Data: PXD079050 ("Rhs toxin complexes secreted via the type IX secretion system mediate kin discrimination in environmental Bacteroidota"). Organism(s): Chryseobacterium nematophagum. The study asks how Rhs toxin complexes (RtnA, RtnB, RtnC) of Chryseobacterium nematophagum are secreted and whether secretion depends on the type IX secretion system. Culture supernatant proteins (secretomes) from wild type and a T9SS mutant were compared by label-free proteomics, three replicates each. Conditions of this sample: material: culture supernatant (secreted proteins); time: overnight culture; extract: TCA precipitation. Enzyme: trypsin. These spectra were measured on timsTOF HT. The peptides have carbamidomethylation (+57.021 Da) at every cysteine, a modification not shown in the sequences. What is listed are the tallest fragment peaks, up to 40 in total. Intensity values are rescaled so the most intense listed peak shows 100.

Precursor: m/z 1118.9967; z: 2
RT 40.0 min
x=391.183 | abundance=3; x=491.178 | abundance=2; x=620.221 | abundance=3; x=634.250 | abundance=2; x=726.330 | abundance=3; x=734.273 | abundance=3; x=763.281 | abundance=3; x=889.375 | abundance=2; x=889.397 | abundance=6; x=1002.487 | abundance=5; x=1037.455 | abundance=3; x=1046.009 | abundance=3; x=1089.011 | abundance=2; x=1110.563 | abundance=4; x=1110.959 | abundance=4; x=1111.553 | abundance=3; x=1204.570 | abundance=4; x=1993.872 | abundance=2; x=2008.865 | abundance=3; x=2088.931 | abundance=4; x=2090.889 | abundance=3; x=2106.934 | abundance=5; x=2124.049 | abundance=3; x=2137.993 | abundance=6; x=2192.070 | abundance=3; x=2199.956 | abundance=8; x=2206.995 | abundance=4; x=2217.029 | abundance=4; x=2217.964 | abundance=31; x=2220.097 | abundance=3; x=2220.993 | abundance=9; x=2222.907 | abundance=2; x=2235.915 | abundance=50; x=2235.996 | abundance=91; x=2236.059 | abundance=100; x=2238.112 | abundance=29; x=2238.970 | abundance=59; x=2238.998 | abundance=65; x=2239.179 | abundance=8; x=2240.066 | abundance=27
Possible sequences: {"VEM(+15.99)DENGEITTIYATYDEK": "90%"}
Calculated mass: 2235.9729 Da | Precursor mass error: +2.6 ppm | Source protein: Glutamine--tRNA ligase (D1632_07540, A0A3M7LD86) | Location: 425-443 | Residues whose order the peaks leave open: V1-E2, M3-D4, G7-I9, A14-Y16, D17-E18
Peak identities:
391.183,y3
491.178,b4
620.221,b5
726.330,y6
734.273,b6
889.397,y7
1002.487,y8
1204.570,y10
2008.865,y17
2090.889,b18